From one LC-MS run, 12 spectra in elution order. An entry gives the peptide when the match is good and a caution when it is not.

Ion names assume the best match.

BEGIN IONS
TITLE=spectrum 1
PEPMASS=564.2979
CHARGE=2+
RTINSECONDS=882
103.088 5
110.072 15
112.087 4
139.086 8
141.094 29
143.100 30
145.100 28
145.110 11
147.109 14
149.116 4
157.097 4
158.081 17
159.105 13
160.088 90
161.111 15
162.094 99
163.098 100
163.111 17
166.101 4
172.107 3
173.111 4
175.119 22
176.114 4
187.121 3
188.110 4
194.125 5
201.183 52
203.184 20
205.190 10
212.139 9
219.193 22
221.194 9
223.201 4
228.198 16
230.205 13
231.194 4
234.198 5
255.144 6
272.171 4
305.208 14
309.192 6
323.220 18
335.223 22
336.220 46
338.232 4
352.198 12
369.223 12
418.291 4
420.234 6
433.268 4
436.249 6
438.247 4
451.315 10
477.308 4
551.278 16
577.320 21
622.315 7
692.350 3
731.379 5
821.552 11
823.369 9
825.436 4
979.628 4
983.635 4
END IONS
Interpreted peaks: y1 (175.12); y2 (272.17); y3 (369.22); y5 (577.32); y6 (692.35); b1 (436.25); b2 (551.28); b3 (622.32); y2-NH3 (255.14); y3-NH3 (352.20); Imm-H (110.07); Imm-R-NH3 (112.09)
Rank 1: (+304.21)-MDAHPPR
Match confidence: fairly confident
Explained intensity: 13%

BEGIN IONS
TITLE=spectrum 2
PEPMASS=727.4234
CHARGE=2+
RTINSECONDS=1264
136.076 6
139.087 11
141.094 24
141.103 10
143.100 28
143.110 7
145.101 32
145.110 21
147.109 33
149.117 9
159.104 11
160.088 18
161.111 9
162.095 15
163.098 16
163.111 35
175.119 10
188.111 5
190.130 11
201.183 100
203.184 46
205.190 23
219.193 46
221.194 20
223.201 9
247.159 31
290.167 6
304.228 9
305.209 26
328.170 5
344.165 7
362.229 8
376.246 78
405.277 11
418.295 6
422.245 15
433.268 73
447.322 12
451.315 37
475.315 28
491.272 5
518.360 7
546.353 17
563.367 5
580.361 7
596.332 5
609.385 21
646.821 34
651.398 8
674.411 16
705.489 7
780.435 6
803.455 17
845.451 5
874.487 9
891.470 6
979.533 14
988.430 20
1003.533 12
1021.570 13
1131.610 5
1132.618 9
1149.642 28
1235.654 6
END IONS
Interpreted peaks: y1 (451.32); y2 (580.36); y3 (651.40); y4 (780.44); y6 (1021.57); b1 (433.27); b2 (546.35); b3 (674.41); b4 (803.46); b5 (874.49); b6 (1003.53); y5-NH3 (891.47); a1 (405.28); a2 (518.36); intact tag (305.21)
Rank 1: (+304.21)-QLQEAEK(+304.21)
Match confidence: confident
Explained intensity: 22%; Taxon: Homo sapiens

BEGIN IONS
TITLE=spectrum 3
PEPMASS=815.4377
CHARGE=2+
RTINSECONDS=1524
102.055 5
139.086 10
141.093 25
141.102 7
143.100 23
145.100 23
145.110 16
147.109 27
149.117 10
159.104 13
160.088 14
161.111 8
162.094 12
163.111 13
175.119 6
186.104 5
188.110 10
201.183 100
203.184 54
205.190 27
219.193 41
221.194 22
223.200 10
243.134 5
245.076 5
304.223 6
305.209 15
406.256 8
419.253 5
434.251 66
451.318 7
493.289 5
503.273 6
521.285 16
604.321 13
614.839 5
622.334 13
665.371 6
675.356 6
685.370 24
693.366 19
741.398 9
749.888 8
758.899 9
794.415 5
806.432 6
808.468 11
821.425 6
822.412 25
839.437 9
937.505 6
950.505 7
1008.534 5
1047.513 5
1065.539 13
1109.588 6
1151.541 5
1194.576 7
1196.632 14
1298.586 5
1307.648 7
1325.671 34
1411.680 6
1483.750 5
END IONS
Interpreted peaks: y4 (808.47); y5 (937.51); y6 (1008.53); y7 (1109.59); y8 (1196.63); b1 (434.25); b2 (521.29); b3 (622.33); b4 (693.37); b5 (822.41); b7^2+ (685.37); b8^2+ (749.89); y2-H2O (243.13); b2-H2O (503.27); b3-H2O (604.32); b4-H2O (675.36); a1 (406.26); a2 (493.29); a4 (665.37); a5 (794.42); precursor-H2O^2+ (806.43); Imm-E (102.06); intact tag (305.21)
Rank 1: (+304.21)-ESTAEK(+304.21)DEL
Match confidence: confident
Explained intensity: 32%

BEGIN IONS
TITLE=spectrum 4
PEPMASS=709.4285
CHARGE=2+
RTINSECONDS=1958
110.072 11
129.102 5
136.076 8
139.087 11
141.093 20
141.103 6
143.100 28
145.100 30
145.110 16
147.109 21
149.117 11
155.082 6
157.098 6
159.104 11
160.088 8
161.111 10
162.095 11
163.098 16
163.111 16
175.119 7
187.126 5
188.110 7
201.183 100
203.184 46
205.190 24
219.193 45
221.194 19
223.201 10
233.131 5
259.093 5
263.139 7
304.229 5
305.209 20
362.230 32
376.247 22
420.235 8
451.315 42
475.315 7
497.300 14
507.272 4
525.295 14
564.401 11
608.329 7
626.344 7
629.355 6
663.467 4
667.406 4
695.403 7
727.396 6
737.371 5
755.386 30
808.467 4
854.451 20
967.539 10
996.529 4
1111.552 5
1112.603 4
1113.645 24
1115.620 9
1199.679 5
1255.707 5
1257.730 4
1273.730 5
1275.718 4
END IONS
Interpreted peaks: y1 (451.32); y2 (564.40); y3 (663.47); b1 (362.23); b2 (525.30); b3 (626.34); b4 (755.39); b5 (854.45); b6 (967.54); b3-H2O (608.33); b4-H2O (737.37); a2 (497.30); Imm-Y (136.08); intact tag (305.21)
Rank 1: (+304.21)-GYTEVLK(+304.21)
Match confidence: confident
Explained intensity: 25%; Taxon: Homo sapiens

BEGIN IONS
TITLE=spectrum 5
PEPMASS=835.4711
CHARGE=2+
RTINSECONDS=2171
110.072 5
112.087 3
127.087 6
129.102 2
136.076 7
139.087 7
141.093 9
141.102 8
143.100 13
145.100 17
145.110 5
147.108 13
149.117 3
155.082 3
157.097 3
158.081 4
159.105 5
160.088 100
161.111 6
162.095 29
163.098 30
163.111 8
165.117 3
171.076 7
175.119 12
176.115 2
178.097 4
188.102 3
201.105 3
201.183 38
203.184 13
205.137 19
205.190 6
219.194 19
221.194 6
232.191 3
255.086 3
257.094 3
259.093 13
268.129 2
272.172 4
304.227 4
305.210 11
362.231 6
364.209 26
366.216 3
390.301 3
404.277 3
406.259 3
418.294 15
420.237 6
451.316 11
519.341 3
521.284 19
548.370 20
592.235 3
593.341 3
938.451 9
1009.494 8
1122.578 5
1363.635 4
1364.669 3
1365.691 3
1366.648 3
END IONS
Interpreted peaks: y1 (451.32); y2 (548.37); b1 (418.29); b2 (519.34); b6 (938.45); b7 (1009.49); b8 (1122.58); a1 (390.30); intact tag (305.21)
Rank 1: (+304.21)-ITC(+57.02)SGDALPK(+304.21)
Match confidence: fairly confident
Explained intensity: 14%

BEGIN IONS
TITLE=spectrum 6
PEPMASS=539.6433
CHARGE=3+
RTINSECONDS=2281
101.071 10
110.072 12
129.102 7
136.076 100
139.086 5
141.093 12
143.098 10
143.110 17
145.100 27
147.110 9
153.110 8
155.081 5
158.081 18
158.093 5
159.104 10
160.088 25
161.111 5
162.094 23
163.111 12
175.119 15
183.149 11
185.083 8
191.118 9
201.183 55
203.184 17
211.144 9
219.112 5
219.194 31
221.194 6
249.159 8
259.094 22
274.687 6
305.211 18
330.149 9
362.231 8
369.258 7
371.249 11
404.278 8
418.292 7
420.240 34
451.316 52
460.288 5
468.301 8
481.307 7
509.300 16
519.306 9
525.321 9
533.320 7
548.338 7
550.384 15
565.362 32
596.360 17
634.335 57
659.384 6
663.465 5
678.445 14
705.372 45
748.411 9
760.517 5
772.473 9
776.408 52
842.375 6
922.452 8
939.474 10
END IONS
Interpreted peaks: y1 (451.32); y2 (565.36); y3 (678.45); b1 (420.24); b2 (519.31); b3 (634.34); b4 (705.37); b5 (776.41); b6 (939.47); y2-NH3 (548.34); a5 (748.41); Imm-Y (136.08); intact tag (305.21)
Rank 1: (+304.21)-DVDAAYLNK(+304.21)
Match confidence: confident
Explained intensity: 42%; Taxon: Homo sapiens

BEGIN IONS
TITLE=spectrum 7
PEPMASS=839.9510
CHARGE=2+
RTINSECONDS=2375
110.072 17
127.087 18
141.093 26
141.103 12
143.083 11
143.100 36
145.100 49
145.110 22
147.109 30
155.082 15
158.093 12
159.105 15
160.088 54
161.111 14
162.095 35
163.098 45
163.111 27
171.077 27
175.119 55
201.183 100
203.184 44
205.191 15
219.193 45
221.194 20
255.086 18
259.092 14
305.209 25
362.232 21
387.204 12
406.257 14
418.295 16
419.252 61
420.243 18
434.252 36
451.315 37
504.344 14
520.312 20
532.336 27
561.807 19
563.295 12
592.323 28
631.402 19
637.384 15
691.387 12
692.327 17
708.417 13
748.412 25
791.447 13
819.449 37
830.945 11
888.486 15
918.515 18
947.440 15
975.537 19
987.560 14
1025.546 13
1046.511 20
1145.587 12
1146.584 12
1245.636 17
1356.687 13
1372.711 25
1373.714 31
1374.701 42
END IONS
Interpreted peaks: y1 (175.12); y8 (888.49); y9 (987.56); y11 (1245.64); b1 (434.25); b2 (563.30); b3 (692.33); y1-NH3 (158.09); a1 (406.26); precursor-H2O^2+ (830.95); intact tag (305.21)
Rank 1: (+304.21)-EEEVSLQGINTR
Match confidence: fairly confident
Explained intensity: 15%; Taxon: Homo sapiens

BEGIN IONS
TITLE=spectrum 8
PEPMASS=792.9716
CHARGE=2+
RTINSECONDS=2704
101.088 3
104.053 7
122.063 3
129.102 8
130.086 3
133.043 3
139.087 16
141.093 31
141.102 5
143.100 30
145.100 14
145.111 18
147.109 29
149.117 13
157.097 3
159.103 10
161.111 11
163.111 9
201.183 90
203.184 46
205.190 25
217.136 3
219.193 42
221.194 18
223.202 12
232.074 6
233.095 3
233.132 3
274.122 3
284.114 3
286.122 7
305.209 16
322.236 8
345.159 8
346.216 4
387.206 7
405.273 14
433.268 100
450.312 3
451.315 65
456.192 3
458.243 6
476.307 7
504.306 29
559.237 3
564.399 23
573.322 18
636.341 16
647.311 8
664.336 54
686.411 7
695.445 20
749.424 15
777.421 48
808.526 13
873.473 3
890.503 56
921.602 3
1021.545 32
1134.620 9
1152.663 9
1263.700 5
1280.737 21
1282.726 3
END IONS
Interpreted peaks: y1 (451.32); y2 (564.40); y3 (695.45); y4 (808.53); y5 (921.60); y7 (1152.66); b1 (433.27); b2 (504.31); b3 (664.34); b4 (777.42); b5 (890.50); b6 (1021.55); b7 (1134.62); b3-NH3 (647.31); b5-NH3 (873.47); a1 (405.27); a2 (476.31); a3 (636.34); a4 (749.42); internal AC(+57.02) (232.07); internal C(+57.02)I (274.12); internal AC(+57.02)I (345.16); internal C(+57.02)IL (387.21); internal AC(+57.02)IL (458.24); Imm-M (104.05); Imm-C(cam) (133.04); intact tag (305.21)
Rank 1: (+304.21)-QAC(+57.02)ILMIK(+304.21)
Match confidence: confident
Explained intensity: 52%; Taxon: Homo sapiens

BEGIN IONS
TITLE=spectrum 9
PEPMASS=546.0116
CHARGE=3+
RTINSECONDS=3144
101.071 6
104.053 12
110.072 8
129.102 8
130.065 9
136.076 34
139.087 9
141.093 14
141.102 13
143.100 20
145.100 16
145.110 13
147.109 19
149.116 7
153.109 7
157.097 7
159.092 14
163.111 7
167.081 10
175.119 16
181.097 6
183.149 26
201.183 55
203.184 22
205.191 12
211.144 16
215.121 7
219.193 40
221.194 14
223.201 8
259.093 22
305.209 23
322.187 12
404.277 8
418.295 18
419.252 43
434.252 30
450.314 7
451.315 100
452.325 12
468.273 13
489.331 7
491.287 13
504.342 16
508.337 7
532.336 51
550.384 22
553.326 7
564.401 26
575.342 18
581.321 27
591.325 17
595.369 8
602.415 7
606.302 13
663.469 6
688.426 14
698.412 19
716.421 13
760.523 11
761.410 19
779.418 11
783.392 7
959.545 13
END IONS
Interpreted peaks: y1 (451.32); y2 (564.40); b1 (419.25); b2 (532.34); b4 (716.42); b7 (959.55); b4-H2O (698.41); a2 (504.34); a4 (688.43); intact tag (305.21)
Rank 1: (+304.21)-NLPSVSGLLK(+304.21)
Match confidence: confident
Explained intensity: 29%; Taxon: Homo sapiens

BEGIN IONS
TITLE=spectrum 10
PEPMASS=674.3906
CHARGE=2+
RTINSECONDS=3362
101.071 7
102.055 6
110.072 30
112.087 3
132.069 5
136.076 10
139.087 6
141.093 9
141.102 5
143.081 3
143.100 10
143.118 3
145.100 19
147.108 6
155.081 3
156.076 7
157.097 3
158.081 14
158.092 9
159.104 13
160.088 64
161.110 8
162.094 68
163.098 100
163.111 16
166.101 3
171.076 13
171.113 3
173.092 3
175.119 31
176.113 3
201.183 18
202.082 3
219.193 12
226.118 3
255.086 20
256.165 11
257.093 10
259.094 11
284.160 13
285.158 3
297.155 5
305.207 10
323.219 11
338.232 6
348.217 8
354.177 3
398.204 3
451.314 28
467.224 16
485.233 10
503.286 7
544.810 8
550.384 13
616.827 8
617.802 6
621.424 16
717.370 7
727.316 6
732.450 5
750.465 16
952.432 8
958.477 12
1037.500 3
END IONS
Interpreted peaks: y1 (451.31); y2 (550.38); y3 (621.42); y4 (750.47); b2 (171.08); b3 (284.16); b4 (398.20); b5 (485.23); y4-H2O (732.45); b5-H2O (467.22); a2 (143.08); a3 (256.17); Imm-E (102.06)
Rank 1: (+42.01)-AGLNSLEAVK(+304.21)
Match confidence: confident
Explained intensity: 19%; Taxon: Homo sapiens

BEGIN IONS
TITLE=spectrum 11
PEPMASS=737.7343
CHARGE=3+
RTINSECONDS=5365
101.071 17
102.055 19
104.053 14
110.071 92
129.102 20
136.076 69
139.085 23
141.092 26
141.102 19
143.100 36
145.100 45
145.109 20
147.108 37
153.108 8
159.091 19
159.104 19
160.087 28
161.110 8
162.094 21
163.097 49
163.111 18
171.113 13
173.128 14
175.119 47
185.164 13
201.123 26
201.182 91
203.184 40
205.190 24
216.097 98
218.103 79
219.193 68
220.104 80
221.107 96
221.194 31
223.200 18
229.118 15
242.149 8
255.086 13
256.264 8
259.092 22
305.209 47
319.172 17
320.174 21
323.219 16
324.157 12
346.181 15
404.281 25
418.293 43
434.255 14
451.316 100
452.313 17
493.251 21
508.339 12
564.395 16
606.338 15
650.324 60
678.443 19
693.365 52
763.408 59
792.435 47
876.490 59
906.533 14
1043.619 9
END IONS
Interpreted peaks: y1 (175.12); y3 (346.18); y4 (493.25); y5 (606.34); y6 (693.37); y7 (792.44); b1 (434.26); b3 (650.32); b4 (763.41); b5 (876.49); Imm-E (102.06)
Rank 1: (+304.21)-ETDLLLDDSLVSIFGNR
Match confidence: confident
Explained intensity: 19%; Taxon: Homo sapiens

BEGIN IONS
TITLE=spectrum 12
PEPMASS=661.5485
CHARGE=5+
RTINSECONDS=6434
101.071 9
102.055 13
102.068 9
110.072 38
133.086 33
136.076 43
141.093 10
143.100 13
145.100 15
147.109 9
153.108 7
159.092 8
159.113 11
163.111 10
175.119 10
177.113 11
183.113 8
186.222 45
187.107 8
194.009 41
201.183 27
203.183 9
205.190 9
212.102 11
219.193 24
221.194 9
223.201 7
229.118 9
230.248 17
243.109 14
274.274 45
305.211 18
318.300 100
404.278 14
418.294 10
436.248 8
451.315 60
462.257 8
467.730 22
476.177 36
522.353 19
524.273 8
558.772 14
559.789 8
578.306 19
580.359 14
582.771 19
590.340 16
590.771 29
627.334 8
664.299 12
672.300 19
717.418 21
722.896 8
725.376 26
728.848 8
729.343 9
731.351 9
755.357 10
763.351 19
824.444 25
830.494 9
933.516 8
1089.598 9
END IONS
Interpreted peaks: y1 (451.32); y2 (522.35); b3 (578.31); b4 (725.38); b5 (824.44); Imm-Q (101.07); Imm-E (102.06); intact tag (305.21)
Rank 1: (+304.21)-SADFVVEAIGDDVGTLGFSVEGPSQAK(+304.21)
Match confidence: tentative

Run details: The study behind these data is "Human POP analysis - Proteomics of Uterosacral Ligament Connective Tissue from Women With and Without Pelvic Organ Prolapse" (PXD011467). Origin (species): Homo sapiens. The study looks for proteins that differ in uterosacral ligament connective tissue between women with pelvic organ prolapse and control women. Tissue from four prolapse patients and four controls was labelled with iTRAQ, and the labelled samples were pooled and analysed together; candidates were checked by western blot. Sample details: material: uterosacral ligament connective tissue. Cleaved with trypsin. The data come from Q Exactive.